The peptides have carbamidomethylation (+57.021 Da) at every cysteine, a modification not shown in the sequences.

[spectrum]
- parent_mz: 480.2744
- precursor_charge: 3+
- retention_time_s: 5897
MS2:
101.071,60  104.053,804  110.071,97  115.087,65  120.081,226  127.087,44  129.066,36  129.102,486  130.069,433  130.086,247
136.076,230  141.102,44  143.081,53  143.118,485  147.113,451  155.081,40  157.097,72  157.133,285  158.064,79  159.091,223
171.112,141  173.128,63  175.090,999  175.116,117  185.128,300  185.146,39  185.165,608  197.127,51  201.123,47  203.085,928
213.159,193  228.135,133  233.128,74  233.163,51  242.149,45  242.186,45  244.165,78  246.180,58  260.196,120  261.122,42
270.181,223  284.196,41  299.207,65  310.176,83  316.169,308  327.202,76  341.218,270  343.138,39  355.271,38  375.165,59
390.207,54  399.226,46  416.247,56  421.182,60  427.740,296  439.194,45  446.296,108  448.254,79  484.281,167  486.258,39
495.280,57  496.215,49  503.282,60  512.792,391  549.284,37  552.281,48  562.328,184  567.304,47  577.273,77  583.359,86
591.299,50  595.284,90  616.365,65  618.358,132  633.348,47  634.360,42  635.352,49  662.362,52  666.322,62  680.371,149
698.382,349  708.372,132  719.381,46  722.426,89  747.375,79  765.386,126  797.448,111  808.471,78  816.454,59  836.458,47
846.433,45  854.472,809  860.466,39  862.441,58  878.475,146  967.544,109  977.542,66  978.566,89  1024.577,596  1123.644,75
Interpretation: MALVGLGVS[Formyl]HSVLK
Certainty: 90%
Mods: formylation on S9
Formula: C64H111N17O18S
Precursor mass error: -0.0 ppm
Explained intensity: 69%
Protein: Cytochrome b-c1 complex subunit 2, mitochondrial (Uqcrc2, Q9DB77)
Residues: 218-231
Organism: Mus musculus
Precursor neutral mass: 1437.801 Da
Order not shown by the fragments: M1-A2, S11-V12
Fragment ions:
* 175.090 = a2+
* 203.085 = b2+
* 854.472 = y8+
* 104.053 = imm M
* 185.165 = int(LV-CO)
* 1024.577 = y10+
* 129.102 = y1-H2O+
* 143.118 = int(GL-CO)
* 147.113 = y1+
* 512.792 = y10++
* 698.382 = y6+
* 316.169 = b3+
* 185.128 = int(AL)
* 427.740 = y8++
* 157.133 = int(AL-CO)
* 341.218 = int(ALVG)
* 130.086 = y1-NH3+
* 270.181 = int(LVG)
* 213.159 = int(LV)
* 562.328 = y11++
* 484.281 = y9++
* 680.371 = y6-H2O+
* 171.112 = int(GL)
* 228.135 = int(GLG)
* 260.196 = y2+
* 797.448 = y7+
* 446.296 = y4+
* 110.071 = imm H
* 583.359 = y5+
* 327.202 = int(VGLG)
* 1123.644 = y11+
* 157.097 = int(VG)
* 836.458 = y8-H2O+
* 399.226 = y7++
* 242.186 = y2-H2O+
* 439.194 = int(VS[Formyl]HS)
* 284.196 = int(ALV)

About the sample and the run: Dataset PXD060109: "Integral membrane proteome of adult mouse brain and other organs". Derived from Mus musculus. Conditions of this sample: genotype: wild type; material: skeletal muscle; extract: integral membrane fraction (carbonate-extracted); time: adult. The peptides come from proteins digested with trypsin.